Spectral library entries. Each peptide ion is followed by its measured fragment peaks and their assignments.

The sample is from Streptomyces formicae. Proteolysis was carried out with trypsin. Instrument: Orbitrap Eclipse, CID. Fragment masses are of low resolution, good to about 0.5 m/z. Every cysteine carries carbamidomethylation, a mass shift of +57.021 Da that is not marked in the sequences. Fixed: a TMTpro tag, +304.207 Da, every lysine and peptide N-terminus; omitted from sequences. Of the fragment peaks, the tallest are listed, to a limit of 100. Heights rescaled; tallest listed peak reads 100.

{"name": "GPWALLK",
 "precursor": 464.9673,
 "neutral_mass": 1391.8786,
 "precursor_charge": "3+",
 "m_z": [217.1, 235.1, 245.1, 253.1, 263.1, 266.2, 268.2, 269.1, 274.1, 282.8, 297.1, 298.2, 300.2, 302.2, 318.2, 333.1, 336.1, 339.2, 339.8, 343.2, 350.1, 358.7, 359.3, 372.2, 374.2, 388.2, 389.1, 391.1, 391.7, 392.4, 393.2, 394.2, 408.1, 408.7, 411.2, 414.7, 415.2, 415.8, 419.3, 420.2, 429.3, 437.2, 443.3, 447.2, 448.2, 450.3, 451.3, 452.2, 456.0, 471.8, 472.3, 483.1, 522.4, 546.4, 563.4, 564.4, 565.3, 645.4, 664.4, 677.4, 685.4, 715.5, 716.0, 716.4, 717.4, 829.5, 830.4],
 "intensity": [1, 2, 1, 5, 1, 2, 3, 3, 1, 9, 3, 3, 2, 1, 2, 1, 1, 6, 2, 2, 1, 30, 5, 3, 1, 2, 1, 3, 8, 3, 2, 2, 3, 4, 4, 4, 90, 30, 3, 3, 23, 5, 3, 47, 9, 5, 100, 13, 15, 17, 7, 3, 3, 1, 2, 34, 7, 2, 2, 1, 3, 2, 1, 38, 12, 18, 5],
 "annotation": ["", "", "", "", "", "", "", "", "", "y2²⁺", "", "", "", "", "", "", "", "", "", "", "", "b4²⁺", "", "", "", "", "", "", "", "", "", "", "", "", "", "", "b5²⁺", "", "", "", "", "", "", "", "", "", "y1", "y1 M+1", "", "b6²⁺", "", "", "", "", "", "y2", "y2 M+1", "", "", "", "", "", "", "b4", "b4 M+1", "b5", "b5 M+1"]}
Chance of being right: 95%

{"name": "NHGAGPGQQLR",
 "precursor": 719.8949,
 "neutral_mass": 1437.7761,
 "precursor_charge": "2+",
 "m_z": [419.2, 512.4, 528.4, 556.0, 556.4, 574.3, 576.4, 583.8, 586.2, 587.5, 588.7, 598.4, 613.4, 623.7, 638.6, 653.6, 657.7, 663.1, 667.2, 671.9, 679.1, 679.8, 683.6, 684.3, 688.0, 688.7, 689.1, 689.5, 689.9, 693.1, 696.8, 698.3, 701.0, 701.6, 702.1, 702.9, 703.5, 707.5, 707.9, 708.4, 709.7, 710.9, 711.4, 728.5, 728.9, 729.3, 737.6, 738.2, 755.4, 780.6, 799.7, 809.0, 812.9, 813.6, 826.4, 851.1, 851.4, 883.4, 884.5, 888.6, 889.1, 889.4, 890.7, 895.8, 906.7, 907.9, 1006.5, 1020.5, 1021.4, 1023.3, 1036.2, 1059.6, 1134.6, 1151.7, 1207.8, 1209.5, 1261.7, 1264.7, 1265.4, 1265.7, 1278.6, 1279.2, 1279.8, 1280.6, 1281.7, 1282.7, 1283.6, 1284.6, 1308.7, 1309.7, 1380.6, 1382.7, 1383.1, 1398.1, 1398.6, 1399.4, 1400.6, 1416.4, 1416.8, 1417.5],
 "intensity": [8, 2, 3, 6, 6, 3, 16, 2, 2, 2, 2, 2, 9, 11, 12, 10, 9, 9, 10, 14, 12, 11, 30, 17, 16, 21, 10, 9, 12, 20, 9, 12, 13, 99, 100, 15, 6, 10, 5, 6, 6, 28, 52, 10, 6, 12, 66, 7, 21, 5, 10, 7, 2, 2, 8, 5, 2, 14, 5, 3, 3, 3, 4, 2, 2, 5, 4, 15, 2, 3, 2, 3, 5, 2, 3, 4, 4, 11, 3, 3, 26, 4, 3, 15, 31, 8, 7, 8, 2, 5, 3, 2, 3, 2, 4, 3, 2, 3, 3, 3],
 "annotation": ["b1", "", "a2", "", "", "", "b9²⁺", "", "", "", "", "", "b3", "", "", "", "", "", "b4-NH3", "", "", "", "", "b4", "", "", "", "", "", "", "", "y6", "", "", "", "", "", "", "", "", "", "precursor-H2O²⁺", "", "", "", "", "", "", "y7", "", "", "", "", "", "y8", "", "", "y9", "y9 M+1", "", "", "", "", "", "", "", "b8-NH3", "y10", "y10 M+1", "", "", "", "b9-NH3", "", "", "", "", "b10", "", "", "", "", "", "", "", "", "", "", "", "", "", "", "", "", "", "", "", "", "", ""]}
Chance of being right: 99%

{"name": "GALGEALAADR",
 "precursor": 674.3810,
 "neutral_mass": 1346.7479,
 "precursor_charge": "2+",
 "m_z": [230.1, 273.2, 290.1, 305.2, 344.2, 361.3, 362.2, 366.7, 393.0, 397.1, 402.3, 402.8, 405.3, 415.2, 432.3, 433.3, 451.3, 458.7, 485.2, 493.2, 494.4, 518.3, 528.3, 545.4, 546.4, 546.8, 547.4, 582.4, 588.4, 603.4, 609.2, 616.4, 622.1, 628.3, 634.6, 639.2, 639.7, 640.3, 643.4, 648.1, 652.4, 653.4, 654.0, 656.3, 656.9, 658.8, 662.1, 662.6, 665.4, 704.4, 705.4, 708.4, 711.0, 732.4, 733.1, 733.7, 737.4, 745.4, 758.3, 785.9, 801.4, 802.4, 803.4, 858.3, 915.5, 916.6, 917.5, 986.6, 987.5, 988.5, 1013.4, 1016.5, 1043.5, 1044.4, 1058.6, 1115.6, 1116.6, 1118.5, 1119.6, 1169.6, 1172.6, 1173.6, 1174.6, 1175.6, 1186.6, 1187.6, 1188.6, 1189.6, 1189.9, 1190.6, 1191.6, 1192.6, 1193.6, 1194.3, 1194.7, 1215.6, 1216.6, 1217.7, 1218.7, 1221.7],
 "intensity": [2, 2, 2, 2, 3, 4, 8, 4, 1, 1, 12, 1, 2, 4, 7, 16, 2, 8, 2, 1, 3, 3, 2, 3, 18, 2, 2, 2, 1, 5, 2, 36, 3, 6, 2, 6, 32, 3, 5, 17, 4, 4, 3, 5, 3, 3, 3, 2, 25, 3, 2, 4, 1, 31, 2, 1, 1, 2, 1, 1, 1, 26, 25, 1, 17, 24, 2, 10, 15, 2, 2, 2, 10, 2, 9, 6, 8, 15, 2, 5, 3, 98, 15, 2, 39, 100, 48, 36, 5, 73, 51, 47, 45, 4, 4, 3, 4, 3, 5, 4],
 "annotation": ["", "", "y2", "", "y3-NH3", "y3", "b1", "", "", "", "", "", "a2", "", "y4", "b2", "", "y9²⁺", "", "", "", "a3", "", "y5", "b3", "", "", "", "", "b4", "", "y6", "", "", "", "", "", "", "", "", "", "", "", "", "", "", "", "", "precursor-H2O²⁺", "a5", "", "", "", "b5", "", "", "", "", "", "", "", "y8", "", "", "y9", "b7", "b7 M+1", "y10", "b8", "b8 M+1", "", "", "", "", "b9", "", "", "", "", "", "", "b10", "b10 M+1", "", "", "", "", "", "", "", "", "", "", "", "", "", "", "", "", ""]}
Chance of being right: 99%

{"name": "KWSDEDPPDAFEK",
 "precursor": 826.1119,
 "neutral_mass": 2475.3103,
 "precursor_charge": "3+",
 "m_z": [371.3, 436.2, 451.4, 454.2, 484.3, 505.9, 548.4, 554.3, 554.8, 563.4, 567.3, 580.4, 597.7, 598.5, 605.4, 606.4, 608.3, 612.3, 627.9, 650.4, 667.2, 668.3, 676.3, 683.5, 684.8, 685.4, 685.9, 686.6, 727.4, 733.9, 734.3, 747.9, 748.3, 753.8, 772.8, 773.4, 777.3, 777.8, 783.5, 784.3, 791.2, 794.5, 795.5, 798.3, 798.7, 799.6, 804.4, 805.2, 808.4, 809.0, 814.4, 816.8, 817.3, 839.9, 868.5, 872.9, 875.4, 875.8, 927.5, 947.4, 949.0, 965.0, 965.4, 983.6, 1010.6, 1013.4, 1084.6, 1085.6, 1106.6, 1107.6, 1108.6, 1109.0, 1109.5, 1125.7, 1158.0, 1158.6, 1159.1, 1159.6, 1160.1, 1160.5, 1161.0, 1161.7, 1162.1, 1167.6, 1194.5, 1195.5, 1197.7, 1208.6, 1209.6, 1213.5, 1214.6, 1280.6, 1281.6, 1351.7, 1369.8, 1370.7, 1397.7, 1491.8, 1494.8, 1495.8],
 "intensity": [4, 3, 4, 3, 3, 3, 7, 12, 4, 10, 7, 3, 2, 1, 8, 1, 1, 1, 4, 2, 1, 3, 3, 2, 5, 100, 24, 4, 3, 3, 2, 5, 5, 2, 1, 2, 2, 2, 2, 10, 6, 2, 2, 4, 4, 6, 1, 4, 4, 2, 2, 3, 2, 3, 2, 2, 2, 2, 1, 2, 2, 4, 3, 8, 3, 2, 18, 8, 2, 64, 19, 1, 2, 1, 4, 7, 5, 2, 3, 3, 5, 6, 2, 2, 2, 1, 5, 2, 3, 2, 2, 5, 2, 3, 13, 3, 2, 1, 2, 1],
 "annotation": ["", "", "y1", "", "", "", "", "y7²⁺", "", "b4²⁺ or y2-NH3", "", "y2", "", "", "", "", "", "", "", "", "", "", "", "", "", "b6²⁺", "", "", "y3", "", "", "", "", "", "", "", "", "", "", "", "", "", "", "y4", "", "", "", "", "", "", "", "", "", "b9²⁺", "", "", "", "", "", "", "", "", "", "", "", "", "", "", "", "y7", "y7 M+1", "", "", "", "", "", "", "", "", "", "", "", "", "", "", "", "", "", "", "", "", "", "", "", "b6", "b6 M+1", "", "", "", ""]}
Chance of being right: 99%

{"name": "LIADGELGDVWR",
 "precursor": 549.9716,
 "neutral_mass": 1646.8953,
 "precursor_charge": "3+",
 "m_z": [175.2, 187.0, 203.1, 247.1, 284.1, 301.6, 302.1, 305.3, 334.7, 355.1, 359.2, 360.3, 361.2, 362.2, 373.1, 373.6, 387.7, 388.2, 389.2, 390.2, 396.1, 399.7, 439.9, 443.2, 448.7, 449.2, 451.3, 452.4, 460.2, 461.2, 466.7, 467.2, 467.7, 476.3, 476.8, 484.3, 484.8, 485.7, 489.2, 489.8, 494.6, 499.8, 500.3, 508.3, 508.9, 512.7, 514.3, 523.6, 528.3, 531.4, 532.3, 533.2, 537.3, 537.9, 538.3, 540.8, 541.3, 544.0, 575.2, 576.1, 594.7, 595.2, 602.4, 603.4, 614.3, 632.3, 633.3, 644.5, 648.4, 668.4, 677.3, 692.3, 696.3, 701.3, 717.5, 718.4, 728.4, 737.4, 737.8, 739.4, 745.4, 746.4, 750.8, 751.4, 774.5, 775.4, 797.4, 798.4, 852.5, 853.5, 885.5, 886.4, 896.0, 896.5, 897.5, 903.5, 904.4, 942.3, 943.6, 967.4],
 "intensity": [2, 1, 14, 4, 3, 2, 5, 1, 1, 3, 2, 2, 15, 2, 14, 3, 5, 2, 1, 3, 2, 2, 39, 3, 27, 7, 8, 34, 4, 3, 4, 17, 5, 24, 8, 100, 31, 12, 6, 3, 4, 9, 3, 3, 85, 6, 4, 3, 3, 12, 15, 9, 20, 5, 4, 28, 15, 4, 19, 5, 3, 4, 9, 2, 3, 94, 21, 25, 2, 3, 1, 1, 2, 2, 7, 2, 2, 10, 6, 2, 21, 6, 3, 2, 6, 1, 4, 4, 11, 3, 10, 2, 3, 38, 11, 34, 10, 2, 2, 2],
 "annotation": ["", "", "", "", "", "", "", "", "", "", "", "", "y2", "y2 M+1", "y6²⁺", "", "", "", "", "", "", "", "", "", "", "", "", "b6²⁺", "y3", "", "", "", "", "", "", "", "", "", "", "", "", "b7-H2O²⁺", "", "", "b7²⁺", "", "", "", "", "b2", "", "", "b8²⁺", "", "", "", "", "", "y4", "y4 M+1", "", "", "b3", "b3 M+1", "y5-H2O", "y5", "y5 M+1", "b10²⁺", "", "", "", "", "", "", "b4", "b4 M+1", "", "b11²⁺", "", "", "y6", "", "", "", "b5", "b5 M+1", "", "", "", "", "b6-H2O", "b6-H2O M+1", "", "", "", "b6", "b6 M+1", "", "", ""]}
Chance of being right: 99%